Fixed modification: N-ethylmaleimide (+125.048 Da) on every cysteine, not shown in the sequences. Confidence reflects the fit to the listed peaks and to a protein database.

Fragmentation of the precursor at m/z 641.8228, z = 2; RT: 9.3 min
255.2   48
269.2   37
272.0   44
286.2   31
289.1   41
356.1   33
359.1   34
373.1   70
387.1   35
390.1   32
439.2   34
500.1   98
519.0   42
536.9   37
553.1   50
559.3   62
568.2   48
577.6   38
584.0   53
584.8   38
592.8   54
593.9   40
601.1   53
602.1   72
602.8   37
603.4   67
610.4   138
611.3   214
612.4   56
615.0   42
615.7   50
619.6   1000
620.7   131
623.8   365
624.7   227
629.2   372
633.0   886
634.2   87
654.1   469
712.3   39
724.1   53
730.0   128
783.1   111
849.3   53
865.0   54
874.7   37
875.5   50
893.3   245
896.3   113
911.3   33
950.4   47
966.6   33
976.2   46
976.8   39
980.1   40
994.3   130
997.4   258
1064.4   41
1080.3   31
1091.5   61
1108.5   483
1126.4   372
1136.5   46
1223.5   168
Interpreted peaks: 289.1 -> y_2 | 390.1 -> y_3 | 553.1 -> y_4 | 654.1 -> y_5 | 783.1 -> y_6 | 896.3 -> y_7 | 997.4 -> y_8 | 1126.4 -> y_9 | 387.1 -> b_3 | 500.1 -> b_4 | 629.2 -> b_5 | 893.3 -> b_7 | 994.3 -> b_8 | 1108.5 -> b_9 | 272.0 -> y_2-17 | 373.1 -> y_3-17 | 611.3 -> b_5-18 | 712.3 -> b_6-18 | 359.1 -> a_3 | 633.0 -> parent-18^2 | 612.4 -> b_5-18+i
Peptide matches:
#1 RETIETYTNR, probability 99%
Formula: C53H87N17O20; Theoretical neutral mass: 1281.6313 Da; Explained intensity: 52%; Cleavages seen: 9 of 9

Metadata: Proteins were subjected to digestion with trypsin. Fragmentation was carried out by CID, with Orbitrap Fusion Lumos as the instrument. Fragment masses are of low resolution, good to about 0.5 m/z.